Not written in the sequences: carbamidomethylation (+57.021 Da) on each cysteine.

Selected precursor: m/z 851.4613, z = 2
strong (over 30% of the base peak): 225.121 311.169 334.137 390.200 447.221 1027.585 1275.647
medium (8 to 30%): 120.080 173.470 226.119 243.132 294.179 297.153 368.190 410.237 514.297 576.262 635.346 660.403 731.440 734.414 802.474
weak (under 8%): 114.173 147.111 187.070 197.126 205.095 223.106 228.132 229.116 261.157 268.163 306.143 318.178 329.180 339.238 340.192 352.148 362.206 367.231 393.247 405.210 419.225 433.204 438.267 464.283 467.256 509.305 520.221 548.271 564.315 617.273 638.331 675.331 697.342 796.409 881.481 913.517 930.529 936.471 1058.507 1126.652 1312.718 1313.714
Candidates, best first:
#1 [Acetyl]-SIFGEVPQAAPVAVFK - firm, 99%
Calculated monoisotopic mass: 1700.9138 Da; Precursor mass error: -3.4 ppm; Intensity explained: 74%; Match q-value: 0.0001; Protein's organism: Labeo rohita; Neutral mass: 1700.908 Da; Stretches of unproven order: S1-I2, P11-V12
Assignments:
ion	m/z
y(10)	1027.585
b(4)	447.221
b(3)	390.200
int(FGE)	334.137
b(2)-H2O	225.121
y(6)	660.403
b(5)	576.262
immonium F	120.080
int(PQAA)	368.190
b(2)	243.132
y(10)^2	514.297
int(PQ)	226.119
y(7)	731.440
y(2)	294.179
y(8)	802.474
int(PQA)	297.153
int(APV)	268.163
y(11)	1126.652
int(FGEV)	433.204
int(FG)	205.095
y(4)	464.283
a(3)	362.206
int(VP)	197.126
int(PVAV)	367.231
y(13) isotope	1313.714
y(13)	1312.718
int(IFG)	318.178
int(IF)	261.157
int(GE)	187.070
y(1)	147.111
y(3)	393.247
b(6)	675.331
y(9)	930.529
a(5)	548.271
int(EV)	229.116
a(4)	419.225

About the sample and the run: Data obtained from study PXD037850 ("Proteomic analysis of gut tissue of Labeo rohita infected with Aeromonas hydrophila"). organism=Labeo rohita. The sample: material: intestine tissue; treatment: vehicle (PBS injection); time: 48 hours post infection. Proteolysis: trypsin. Spectra were acquired by HCD fragmentation; the instrument was Orbitrap Fusion.